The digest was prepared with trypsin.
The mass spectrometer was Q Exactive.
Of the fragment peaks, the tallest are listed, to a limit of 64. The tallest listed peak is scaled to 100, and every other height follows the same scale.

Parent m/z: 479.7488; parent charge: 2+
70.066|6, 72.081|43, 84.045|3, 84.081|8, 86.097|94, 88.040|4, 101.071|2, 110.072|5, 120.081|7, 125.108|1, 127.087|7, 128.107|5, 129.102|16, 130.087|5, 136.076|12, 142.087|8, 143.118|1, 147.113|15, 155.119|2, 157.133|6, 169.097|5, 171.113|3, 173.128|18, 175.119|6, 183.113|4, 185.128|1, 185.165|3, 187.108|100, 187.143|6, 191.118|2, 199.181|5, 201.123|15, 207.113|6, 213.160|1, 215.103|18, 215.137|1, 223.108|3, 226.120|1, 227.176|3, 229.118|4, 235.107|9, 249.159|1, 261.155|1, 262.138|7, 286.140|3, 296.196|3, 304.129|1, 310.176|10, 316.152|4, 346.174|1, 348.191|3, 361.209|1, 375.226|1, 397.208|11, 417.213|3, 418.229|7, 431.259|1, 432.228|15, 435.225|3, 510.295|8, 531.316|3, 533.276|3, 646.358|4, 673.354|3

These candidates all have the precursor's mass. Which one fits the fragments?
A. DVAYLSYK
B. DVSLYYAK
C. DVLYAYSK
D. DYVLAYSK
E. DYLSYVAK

DVAYLSYK, choice A.

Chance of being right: 0.99
Fragment ions:
147.11,y1
310.18,y2
397.21,y3
510.30,y4
673.35,y5
215.10,b2
286.14,b3
129.10,y1-H2O
130.09,y1-NH3
88.04,a1
187.11,a2
143.12,int. VA-CO
171.11,int. VA
173.13,int. LS-CO
183.11,int. LS-H2O
201.12,int. LS
207.11,int. AY-CO
235.11,int. AY
348.19,int. AYL
435.23,int. AYLS
72.08,imm V
84.08,imm K-NH3
86.10,imm L/I
136.08,imm Y